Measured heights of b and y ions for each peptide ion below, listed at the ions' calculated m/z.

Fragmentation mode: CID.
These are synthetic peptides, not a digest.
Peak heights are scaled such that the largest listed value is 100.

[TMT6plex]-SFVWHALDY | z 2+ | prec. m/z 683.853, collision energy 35
297.108	3	y2
443.742	43	b5²⁺
464.271	2	b2
479.261	72	b6²⁺
481.229	3	y4
535.803	30	b7²⁺
563.339	10	b3
593.316	100	b8²⁺
618.288	6	y5
749.418	17	b4
804.367	3	y6
886.477	11	b5
957.514	4	b6

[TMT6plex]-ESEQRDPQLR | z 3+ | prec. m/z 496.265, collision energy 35
175.119	5	y1
257.161	1	y4²⁺
288.203	2	y2
359.213	5	b1
416.262	3	y3
430.227	7	b5²⁺
446.245	6	b2
456.754	86	y7²⁺
487.741	77	b6²⁺
513.314	100	y4
536.267	2	b7²⁺
564.791	5	y9²⁺
575.287	53	b3
600.296	19	b8²⁺
628.341	4	y5
656.838	15	b9²⁺
703.346	2	b4

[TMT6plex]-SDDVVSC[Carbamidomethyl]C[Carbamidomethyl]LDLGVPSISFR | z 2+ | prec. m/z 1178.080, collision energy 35
409.219	2	y3
432.229	7	b2
522.303	1	y4
547.256	51	b3
602.340	1	y11²⁺
609.336	1	y5
646.325	21	b4
706.388	53	y6
745.393	24	b5
805.457	5	y7
832.425	6	b6
862.478	20	y8
975.562	100	y9
992.456	4	b7
1090.589	12	y10
1152.486	3	b8
1203.673	5	y11
1265.570	8	b9
1363.704	11	y12
1380.597	76	b10
1493.681	13	b11
1523.734	9	y13
1550.703	18	b12
1610.766	29	y14
1649.771	33	b13
1709.835	12	y15
1808.903	23	y16
1923.930	10	y17
1946.940	1	b16

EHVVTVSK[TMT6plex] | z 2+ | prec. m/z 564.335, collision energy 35
233.126	10	b4²⁺
267.109	18	b2
283.650	2	b5²⁺
332.216	5	y4²⁺
333.184	2	b6²⁺
366.177	46	b3
376.276	59	y1
431.284	5	y6²⁺
463.308	100	y2
465.246	41	b4
499.813	15	y7²⁺
663.424	67	y4
665.362	33	b6
752.394	16	b7
762.492	48	y5
861.561	28	y6

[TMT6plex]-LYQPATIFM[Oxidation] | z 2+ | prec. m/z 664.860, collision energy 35
313.122	60	y2
426.206	14	y3
506.318	4	b2
527.253	12	y4
634.376	33	b3
695.343	29	y6
802.466	15	b5
823.402	4	y7
903.514	27	b6
1016.598	100	b7
1163.666	21	b8